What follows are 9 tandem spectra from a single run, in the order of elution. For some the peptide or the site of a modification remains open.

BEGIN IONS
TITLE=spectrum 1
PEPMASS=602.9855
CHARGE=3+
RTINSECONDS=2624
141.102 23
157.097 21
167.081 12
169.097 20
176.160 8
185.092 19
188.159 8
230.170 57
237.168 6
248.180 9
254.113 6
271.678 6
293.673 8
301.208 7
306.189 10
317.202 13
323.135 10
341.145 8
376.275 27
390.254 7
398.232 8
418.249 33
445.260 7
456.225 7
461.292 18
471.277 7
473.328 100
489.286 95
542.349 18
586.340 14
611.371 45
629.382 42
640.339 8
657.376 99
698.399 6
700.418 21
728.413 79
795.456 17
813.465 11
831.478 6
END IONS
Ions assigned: 141.10: int. AP-CO | 157.10: int. PS-CO | 167.08: int. PS-H2O | 169.10: int. AP | 185.09: int. PS | 230.17: whole tag | 237.17: y2++ | 271.68: y3-H3PO4++ | 317.20: b1 | 376.28: y1 | 390.25: a2 | 418.25: b2 | 456.23: y6++ | 461.29: a3 | 471.28: b3-H2O | 473.33: y2 | 489.29: b3 | 542.35: y3-H3PO4 | 586.34: b4 | 629.38: y4-H3PO4 | 657.38: b5 | 700.42: a6 | 728.41: b6 | 813.47: y6-H3PO4
Peptide: (+229.16)-STAPAAPAPSSS(+79.97)PK(+229.16)
How sure: confident, 98%
Other contenders: none in contention
Calculated monoisotopic mass: 1805.9330 Da; Explained intensity: 82%; Organism: Homo sapiens

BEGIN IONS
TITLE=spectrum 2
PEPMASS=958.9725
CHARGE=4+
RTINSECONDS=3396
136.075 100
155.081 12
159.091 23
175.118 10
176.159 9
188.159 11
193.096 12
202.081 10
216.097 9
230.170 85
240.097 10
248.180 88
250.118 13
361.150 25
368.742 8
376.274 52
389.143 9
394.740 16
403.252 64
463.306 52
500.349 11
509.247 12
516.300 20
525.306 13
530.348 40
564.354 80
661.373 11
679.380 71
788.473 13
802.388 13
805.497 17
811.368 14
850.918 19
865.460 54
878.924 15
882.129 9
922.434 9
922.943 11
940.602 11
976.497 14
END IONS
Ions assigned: 159.09: W immonium | 216.10: int. SQ | 230.17: whole tag | 368.74: b4++ | 376.27: y1 | 403.25: b5-H3PO4++ | 463.31: y2 | 516.30: b7-H3PO4++ | 564.35: y3 | 661.37: y4-H2O | 679.38: y4 | 805.50: b5-H3PO4 | 865.46: y5 | 976.50: y6-NH3
Peptide: (+229.16)-RRPPS(+79.97)PEPSTK(+229.16)VS(+79.97)EEAESQQQWDTSK(+229.16) at M+1
How sure: unlikely, 25%
Other contenders: (+229.16)-RRPPS(+79.97)PEPS(+79.97)TK(+229.16)VSEEAESQQQWDTSK(+229.16) at M+1 (unlikely, 25%); (+229.16)-RRPPS(+79.97)PEPSTK(+229.16)VSEEAES(+79.97)QQQWDTSK(+229.16) at M+1 (unlikely, 20%); (+229.16)-RRPPS(+79.97)PEPST(+79.97)K(+229.16)VSEEAESQQQWDTSK(+229.16) at M+1 (unlikely, 15%)
Positional isomers that this scan does not fully resolve.
Organism: Homo sapiens

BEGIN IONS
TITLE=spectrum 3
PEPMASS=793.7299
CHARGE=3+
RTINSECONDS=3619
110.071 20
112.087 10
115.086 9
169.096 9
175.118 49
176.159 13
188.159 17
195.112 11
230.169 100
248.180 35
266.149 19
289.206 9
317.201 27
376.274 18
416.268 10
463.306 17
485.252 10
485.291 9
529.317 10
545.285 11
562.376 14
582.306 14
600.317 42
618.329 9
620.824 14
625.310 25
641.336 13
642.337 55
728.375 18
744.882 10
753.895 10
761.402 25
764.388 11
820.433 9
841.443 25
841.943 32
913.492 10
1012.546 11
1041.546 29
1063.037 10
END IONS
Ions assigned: 112.09: R-NH3 immonium | 169.10: int. PA | 175.12: y1 | 195.11: int. PP | 230.17: whole tag | 266.15: int. PPA | 289.21: a1 | 317.20: b1 | 416.27: b2 | 485.29: b3-H3PO4 | 545.29: y5 | 600.32: b4-H3PO4 | 620.82: b10-H3PO4++ | 625.31: y6-NH3 | 642.34: y6 | 728.38: b6-H3PO4 | 820.43: b14-H3PO4++ | 841.44: y16++ | 841.94: y16++ M+1 | 913.49: y9 | 1041.55: y10
Peptide: (+229.16)-SVS(+79.97)N(+0.98)GALRQDQASLPPAMAR
How sure: probable, 90%
Other contenders: none in contention
Calculated monoisotopic mass: 2378.1616 Da; Explained intensity: 66%; Organism: Homo sapiens

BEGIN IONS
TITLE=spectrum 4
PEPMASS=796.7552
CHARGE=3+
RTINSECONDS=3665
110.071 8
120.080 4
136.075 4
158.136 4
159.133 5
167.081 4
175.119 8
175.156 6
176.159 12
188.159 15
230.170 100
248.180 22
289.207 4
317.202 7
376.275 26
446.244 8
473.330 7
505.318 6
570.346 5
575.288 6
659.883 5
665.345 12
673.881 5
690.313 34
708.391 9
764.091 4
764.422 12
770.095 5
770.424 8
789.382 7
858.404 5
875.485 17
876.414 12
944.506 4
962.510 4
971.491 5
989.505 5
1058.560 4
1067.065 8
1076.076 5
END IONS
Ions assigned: 230.17: whole tag | 289.21: a1 | 317.20: b1 | 376.28: y1 | 446.24: b2 | 505.32: y2 | 575.29: b3 | 665.35: y3 | 673.88: b8++ | 690.31: b4 | 708.39: b9-H3PO4++ | 764.09: precursor-H3PO4+++ | 789.38: b5 | 858.40: b6-H2O | 875.49: y5 | 876.41: b6 | 944.51: y6-H3PO4 | 971.49: b7-H2O | 989.51: b7
Peptide: (+229.16)-SEEDVSIK(+229.16)S(+79.97)PIC(+57.02)EK(+229.16)
How sure: confident, 99%
Other contenders: none in contention
Calculated monoisotopic mass: 2387.2264 Da; Explained intensity: 64%; Organism: Homo sapiens

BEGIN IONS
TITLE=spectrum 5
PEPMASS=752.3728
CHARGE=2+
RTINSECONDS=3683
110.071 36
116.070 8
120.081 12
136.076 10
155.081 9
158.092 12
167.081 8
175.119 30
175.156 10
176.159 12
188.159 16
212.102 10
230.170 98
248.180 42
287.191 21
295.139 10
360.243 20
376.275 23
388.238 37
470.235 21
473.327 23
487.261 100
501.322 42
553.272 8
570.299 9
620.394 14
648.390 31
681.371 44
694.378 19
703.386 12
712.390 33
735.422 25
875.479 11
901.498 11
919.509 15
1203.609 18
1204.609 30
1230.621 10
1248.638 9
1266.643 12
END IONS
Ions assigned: 120.08: F immonium | 155.08: int. PG | 158.09: y1-NH3 | 175.12: y1 | 212.10: int. PGG | 230.17: whole tag | 287.19: b1 | 360.24: a2 | 388.24: b2 | 470.24: y5-NH3 | 473.33: a3 | 487.26: y5 | 501.32: b3 | 570.30: y6-H3PO4 | 620.39: a4 | 648.39: b4 | 703.39: precursor-H3PO4++ | 735.42: b5 | 919.51: b7-H3PO4
Peptide: (+229.16)-GTLFSTT(+79.97)PGGTR
How sure: probable, 95%
Other contenders: none in contention
Calculated monoisotopic mass: 1502.7333 Da; Explained intensity: 59%

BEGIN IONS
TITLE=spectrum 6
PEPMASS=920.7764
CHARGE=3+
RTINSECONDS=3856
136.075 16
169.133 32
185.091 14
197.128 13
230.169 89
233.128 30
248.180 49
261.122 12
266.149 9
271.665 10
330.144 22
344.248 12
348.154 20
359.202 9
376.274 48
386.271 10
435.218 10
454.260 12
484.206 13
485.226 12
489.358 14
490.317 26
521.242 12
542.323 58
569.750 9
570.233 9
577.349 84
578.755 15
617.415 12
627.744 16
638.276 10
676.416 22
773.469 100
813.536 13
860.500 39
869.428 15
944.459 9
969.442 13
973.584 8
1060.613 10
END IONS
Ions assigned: 136.08: Y immonium | 169.13: int. PV-CO | 185.09: int. SP | 197.13: int. PV | 230.17: whole tag | 233.13: int. PY-CO | 261.12: int. PY | 271.67: b3-H3PO4++ | 330.14: int. SPY-H2O | 348.15: int. SPY | 376.27: y1 | 386.27: b1 | 435.22: b6-H3PO4++ | 484.21: b6++ | 490.32: y2 | 542.32: b3-H3PO4 | 577.35: y3 | 676.42: y4 | 773.47: y5 | 860.50: y6 | 869.43: b6-H3PO4 | 973.58: y7 | 1060.61: y8
Peptide: (+229.16)-RSS(+79.97)PDDGNDVSPYSLSPVSNK(+229.16) at M+1
How sure: likely, 80%
Other contenders: (+229.16)-RS(+79.97)SPDDGNDVSPYSLSPVSNK(+229.16) at M+1 (unlikely, 15%)
Positional isomers that this scan does not fully resolve.
Organism: Homo sapiens

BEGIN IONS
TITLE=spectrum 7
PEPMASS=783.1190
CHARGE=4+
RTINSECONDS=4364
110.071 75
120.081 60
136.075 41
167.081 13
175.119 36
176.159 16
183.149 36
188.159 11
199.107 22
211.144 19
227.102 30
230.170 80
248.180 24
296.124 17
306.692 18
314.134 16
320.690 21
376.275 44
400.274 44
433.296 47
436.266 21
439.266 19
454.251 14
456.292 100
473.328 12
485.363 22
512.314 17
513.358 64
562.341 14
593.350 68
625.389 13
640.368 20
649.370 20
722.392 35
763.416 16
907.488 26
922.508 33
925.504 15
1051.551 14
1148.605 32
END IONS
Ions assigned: 110.07: H immonium | 120.08: F immonium | 175.12: y1 | 183.15: int. PL-CO | 199.11: int. TP | 211.14: int. PL | 227.10: int. PE | 230.17: whole tag | 296.12: int. PES-H2O | 314.13: int. PES | 320.69: b4-H3PO4++ | 439.27: y4-NH3 | 456.29: y4 | 512.31: b3-H3PO4 | 593.35: y5 | 640.37: b4-H3PO4 | 722.39: y6 | 922.51: y8 | 925.50: b7-H3PO4 | 1051.55: y9 | 1148.61: y10
Peptide: (+229.16)-RGS(+79.97)QPSTPRLS(+79.97)PT(+79.97)FPESIEHPLAR
How sure: possible, 40%
Other contenders: (+229.16)-RGS(+79.97)QPST(+79.97)PRLS(+79.97)PTFPESIEHPLAR (unlikely, 20%); (+229.16)-RGS(+79.97)QPS(+79.97)T(+79.97)PRLSPTFPESIEHPLAR (unlikely, 10%); (+229.16)-RGS(+79.97)QPS(+79.97)TPRLS(+79.97)PTFPESIEHPLAR (unlikely, 5%)
Positional isomers that this scan does not fully resolve.

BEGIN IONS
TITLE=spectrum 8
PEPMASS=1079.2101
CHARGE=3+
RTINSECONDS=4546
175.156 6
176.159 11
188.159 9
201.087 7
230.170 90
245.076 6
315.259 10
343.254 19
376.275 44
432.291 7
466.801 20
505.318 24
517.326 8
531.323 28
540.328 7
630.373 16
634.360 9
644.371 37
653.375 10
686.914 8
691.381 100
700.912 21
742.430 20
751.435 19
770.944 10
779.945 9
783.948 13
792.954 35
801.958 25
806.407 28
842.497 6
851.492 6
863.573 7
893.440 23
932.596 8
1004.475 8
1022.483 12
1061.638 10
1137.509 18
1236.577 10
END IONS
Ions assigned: 201.09: int. AE | 230.17: whole tag | 245.08: int. DE | 315.26: a1 | 343.25: b1 | 376.28: y1 | 432.29: b3++ | 466.80: b4-H3PO4++ | 505.32: y2 | 531.32: b5-H3PO4++ | 634.36: y3 | 644.37: b7-H3PO4++ | 691.38: y4 | 700.91: b8-H3PO4++ | 751.44: b9-H3PO4++ | 801.96: b10-H3PO4++ | 851.49: b11-H3PO4++ | 863.57: b3 | 932.60: b4-H3PO4 | 1004.48: y7-NH3 | 1061.64: b5-H3PO4
Peptide: (+229.16)-LYK(+229.16)S(+79.97)EPELTTVAEVDESNGEEK(+229.16) at M+1
How sure: probable, 95%
Other contenders: none in contention
Calculated monoisotopic mass: 3233.6201 Da; Explained intensity: 66%; Organism: Homo sapiens

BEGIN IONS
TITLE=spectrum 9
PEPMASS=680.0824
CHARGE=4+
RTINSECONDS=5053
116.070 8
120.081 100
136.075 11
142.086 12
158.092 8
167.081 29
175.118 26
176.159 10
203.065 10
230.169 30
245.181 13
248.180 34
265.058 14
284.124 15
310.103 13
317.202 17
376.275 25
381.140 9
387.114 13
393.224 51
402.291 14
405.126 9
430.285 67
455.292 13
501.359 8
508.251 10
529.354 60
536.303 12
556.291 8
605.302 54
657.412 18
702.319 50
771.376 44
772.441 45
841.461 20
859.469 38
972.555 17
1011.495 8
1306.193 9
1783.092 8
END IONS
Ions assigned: 120.08: F immonium | 158.09: y1-NH3 | 175.12: y1 | 203.07: int. DS | 230.17: whole tag | 265.06: int. PS(+79.97) | 284.12: int. PDA | 317.20: b1 | 393.22: y3 | 402.29: a2 | 430.29: b2 | 501.36: a3 | 508.25: y4 | 529.35: b3 | 605.30: y5 | 657.41: b4 | 771.38: y7-H3PO4 | 772.44: b5 | 841.46: b6-H2O | 859.47: b6 | 972.56: b7
Peptide: (+229.16)-SLVQDSLSTNSSDLVAPS(+79.97)PDAFR at M+2
How sure: confident, 98%
Other contenders: none in contention
Calculated monoisotopic mass: 2714.3003 Da; Explained intensity: 69%; Organism: Homo sapiens

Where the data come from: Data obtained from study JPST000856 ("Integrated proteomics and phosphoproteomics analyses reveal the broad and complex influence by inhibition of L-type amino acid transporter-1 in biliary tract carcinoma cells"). The sample material stems from Homo sapiens. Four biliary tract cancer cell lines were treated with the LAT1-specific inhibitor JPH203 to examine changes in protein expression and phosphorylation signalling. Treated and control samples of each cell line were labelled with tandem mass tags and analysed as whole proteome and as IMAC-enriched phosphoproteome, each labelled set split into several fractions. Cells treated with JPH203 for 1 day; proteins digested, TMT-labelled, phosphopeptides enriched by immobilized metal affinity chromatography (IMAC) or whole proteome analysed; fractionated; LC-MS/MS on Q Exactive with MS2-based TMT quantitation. Sample conditions: strain: KKU-213; material: biliary tract cancer cells; extract: IMAC phosphopeptide enrichment. The peptides come from proteins digested with trypsin. The mass spectrometer was Q Exactive.